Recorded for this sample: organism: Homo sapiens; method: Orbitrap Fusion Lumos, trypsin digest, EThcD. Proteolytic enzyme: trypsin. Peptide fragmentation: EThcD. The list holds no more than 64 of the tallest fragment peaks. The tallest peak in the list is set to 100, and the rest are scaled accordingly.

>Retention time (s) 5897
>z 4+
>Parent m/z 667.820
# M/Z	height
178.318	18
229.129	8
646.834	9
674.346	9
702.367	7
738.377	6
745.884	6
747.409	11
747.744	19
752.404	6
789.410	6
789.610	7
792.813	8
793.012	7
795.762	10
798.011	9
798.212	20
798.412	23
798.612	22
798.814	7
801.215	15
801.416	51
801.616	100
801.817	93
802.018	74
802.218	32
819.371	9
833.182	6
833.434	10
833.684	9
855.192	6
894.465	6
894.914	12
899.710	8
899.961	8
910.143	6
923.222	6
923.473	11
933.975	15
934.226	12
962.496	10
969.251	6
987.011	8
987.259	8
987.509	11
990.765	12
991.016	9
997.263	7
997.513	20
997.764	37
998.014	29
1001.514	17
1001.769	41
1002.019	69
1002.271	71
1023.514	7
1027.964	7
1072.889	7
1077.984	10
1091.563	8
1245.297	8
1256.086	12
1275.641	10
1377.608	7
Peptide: LVANAEHEDM[Oxidation]YAAIDSLYDKLDR (prob. 90%)
Mods: oxidation on M10
Molecular formula: C115H178N30O41S
Cleavages seen: 7 of 22
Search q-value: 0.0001
Labelled peaks:
| m/z | ion |
|---|---|
| 646.834 | z11++ |
| 752.404 | c7 |
| 819.371 | y21+++ |
| 894.914 | z15++ |
| 1027.964 | z17++ |
| 1077.984 | c19++ |
| 1256.086 | c22++ |
| 1377.608 | c12 |